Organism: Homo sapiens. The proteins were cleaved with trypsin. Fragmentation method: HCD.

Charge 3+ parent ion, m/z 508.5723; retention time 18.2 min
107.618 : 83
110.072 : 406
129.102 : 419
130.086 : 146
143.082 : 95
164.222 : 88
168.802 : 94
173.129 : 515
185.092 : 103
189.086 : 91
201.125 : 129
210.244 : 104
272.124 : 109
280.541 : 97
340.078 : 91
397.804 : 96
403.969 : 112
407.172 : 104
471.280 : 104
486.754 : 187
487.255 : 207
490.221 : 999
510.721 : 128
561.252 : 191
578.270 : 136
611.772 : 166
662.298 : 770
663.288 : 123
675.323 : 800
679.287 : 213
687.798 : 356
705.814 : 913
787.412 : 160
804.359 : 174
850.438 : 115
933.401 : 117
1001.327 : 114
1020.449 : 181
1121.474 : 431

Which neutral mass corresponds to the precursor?
From (m/z − 1.00728) × 3 we get 1522.695 Da.

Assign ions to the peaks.
| m/z | ion |
|---|---|
| 705.814 | y(12)++ |
| 675.323 | y(5) |
| 662.298 | y(11)++ |
| 173.129 | a(2) |
| 1121.474 | y(9) |
| 129.102 | y(1)-H2O |
| 561.252 | y(9)++ |
| 1020.449 | y(8) |
| 804.359 | y(6) |
| 611.772 | y(10)++ |
| 130.086 | y(1)-NH3 |
| 578.270 | y(4) |
| 201.125 | b(2) |
| 510.721 | y(8)++ |
| 933.401 | y(7) |
| 189.086 | int ST |

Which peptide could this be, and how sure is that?
ISTTTSEEPC[+57.0215]RDK
Probability correct: 0.99